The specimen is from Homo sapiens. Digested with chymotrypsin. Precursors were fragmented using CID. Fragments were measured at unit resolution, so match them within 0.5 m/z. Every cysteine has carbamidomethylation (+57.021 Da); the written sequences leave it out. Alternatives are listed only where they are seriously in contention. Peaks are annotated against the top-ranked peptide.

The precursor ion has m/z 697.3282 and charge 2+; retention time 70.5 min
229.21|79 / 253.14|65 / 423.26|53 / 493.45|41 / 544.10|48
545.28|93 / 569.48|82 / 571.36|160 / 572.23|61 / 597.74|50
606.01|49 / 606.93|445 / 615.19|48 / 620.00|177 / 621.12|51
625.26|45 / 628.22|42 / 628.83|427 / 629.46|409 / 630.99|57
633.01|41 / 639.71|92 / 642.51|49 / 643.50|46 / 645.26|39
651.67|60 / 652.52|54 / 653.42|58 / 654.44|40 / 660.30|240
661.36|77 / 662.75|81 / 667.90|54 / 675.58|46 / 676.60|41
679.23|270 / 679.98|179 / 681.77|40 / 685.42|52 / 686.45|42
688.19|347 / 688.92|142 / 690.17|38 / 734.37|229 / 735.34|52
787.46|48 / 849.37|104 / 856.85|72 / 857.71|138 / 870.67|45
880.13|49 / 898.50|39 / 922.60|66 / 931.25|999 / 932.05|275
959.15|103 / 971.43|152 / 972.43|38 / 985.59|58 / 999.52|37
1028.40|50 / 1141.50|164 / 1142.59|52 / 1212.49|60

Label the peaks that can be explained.
y2 +AY at 253.14, y4 +GL at 423.26, y7 +PDV at 734.37, y8 +D at 849.37, b5 at 545.28, b6 +D at 660.30, b9 +PDV at 971.43, b10 +G at 1028.40, b11 +L at 1141.50, b12 +A at 1212.49, parent-H2O^2 at 688.19, b6 iso1 at 661.36, y7 iso1 at 735.34, b9 iso1 at 972.43, b11 iso1 at 1142.59

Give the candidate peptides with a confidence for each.
1. VTQTDDPDVGLAY (prob. 0.99)

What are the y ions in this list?
y2, y4, y7 and y8.